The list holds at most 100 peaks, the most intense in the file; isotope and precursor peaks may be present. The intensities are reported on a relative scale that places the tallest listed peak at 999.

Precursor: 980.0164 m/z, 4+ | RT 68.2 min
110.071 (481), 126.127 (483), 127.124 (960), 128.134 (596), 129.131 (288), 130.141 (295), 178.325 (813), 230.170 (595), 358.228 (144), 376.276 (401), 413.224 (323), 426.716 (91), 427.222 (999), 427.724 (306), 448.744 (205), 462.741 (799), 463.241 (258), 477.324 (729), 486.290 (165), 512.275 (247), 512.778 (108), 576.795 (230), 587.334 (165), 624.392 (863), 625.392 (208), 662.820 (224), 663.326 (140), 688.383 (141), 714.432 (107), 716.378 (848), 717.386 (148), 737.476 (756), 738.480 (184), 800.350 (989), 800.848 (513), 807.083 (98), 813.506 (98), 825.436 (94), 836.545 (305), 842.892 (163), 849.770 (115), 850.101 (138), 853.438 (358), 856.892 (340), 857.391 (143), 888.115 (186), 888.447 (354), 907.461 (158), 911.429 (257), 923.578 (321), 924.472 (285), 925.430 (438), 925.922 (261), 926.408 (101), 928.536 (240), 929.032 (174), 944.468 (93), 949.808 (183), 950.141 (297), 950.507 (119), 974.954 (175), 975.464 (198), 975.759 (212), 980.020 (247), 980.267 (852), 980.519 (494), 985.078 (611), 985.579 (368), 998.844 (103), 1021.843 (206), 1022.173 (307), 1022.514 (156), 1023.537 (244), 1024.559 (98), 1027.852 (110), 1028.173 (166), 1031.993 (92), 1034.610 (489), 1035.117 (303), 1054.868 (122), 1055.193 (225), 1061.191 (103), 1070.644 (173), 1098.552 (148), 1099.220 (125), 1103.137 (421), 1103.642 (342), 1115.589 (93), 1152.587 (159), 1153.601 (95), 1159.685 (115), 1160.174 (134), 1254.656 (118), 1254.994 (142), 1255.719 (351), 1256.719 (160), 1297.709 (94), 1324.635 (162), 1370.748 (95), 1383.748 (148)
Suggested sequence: [TMT6plex]-QQTQ[Deamidated]HAVEGDC[Carbamidomethyl]DIHVLK[TMT6plex]QDGQFSVLFTK[TMT6plex] (prob. 99%)
Mods: a TMT 6/10/11-plex tag on the N-terminus, deamidation on Q4, carbamidomethylation on C11, a TMT 6/10/11-plex tag on K17 and a TMT 6/10/11-plex tag on K28 | Formula: C164[13C]12H277N42[15N]3O53S | Precursor mass error: -0.8 ppm | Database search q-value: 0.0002 | Protein match: Alpha-2-HS-glycoprotein (AHSG, P12763) | Location: 104-131 | Neutral mass: 3916.036 Da
Assignments:
427.222 → b5^2
800.350 → b12^2
127.124 → reporter ion
624.392 → y3
980.267 → parent^4 13C
716.378 → b4
462.741 → b6^2
737.476 → y4
477.324 → y2
985.078 → y13^2
128.134 → reporter ion
230.170 → intact tag
800.848 → b12^2 13C
980.519 → parent^4 13C2
1034.610 → y14^2
126.127 → reporter ion
110.071 → imm H
925.430 → b14^2
1103.137 → y15^2
376.276 → y1
985.579 → y13^2 13C
853.438 → b5
888.447 → b19^3 13C
1255.719 → y9
1103.642 → y15^2 13C
856.892 → b13^2
923.578 → y6
427.724 → b5^2 13C
836.545 → y5
1035.117 → y14^2 13C
950.141 → b21^3 13C
130.141 → reporter ion
129.131 → reporter ion
924.472 → b6
463.241 → b6^2 13C
980.020 → parent^4
512.275 → b7^2
1023.537 → b7
928.536 → y12^2
576.795 → b8^2
662.820 → b10^2
975.759 → parent-NH3^4
625.392 → y3 13C
975.464 → b15^2 13C
888.115 → b19^3
738.480 → y4 13C
949.808 → b21^3
974.954 → b15^2
929.032 → y12^2 13C
1070.644 → y7
486.290 → b2
587.334 → b3
1324.635 → b10
1256.719 → y9 13C
1152.587 → b8
717.386 → b4 13C
1098.552 → b25^3
358.228 → b1
857.391 → b13^2 13C
688.383 → a4
663.326 → b10^2 13C
850.101 → b18^3 13C
849.770 → b18^3
1159.685 → y16^2
1027.852 → b23^3
512.778 → b7^2 13C
714.432 → int. LK[TMT6plex]QD
807.083 → b17^3
1370.748 → y10
825.436 → a5

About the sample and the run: The sample was obtained from Homo sapiens. The peptides come from proteins digested with trypsin. Instrument: Orbitrap Fusion Lumos; fragmentation: HCD.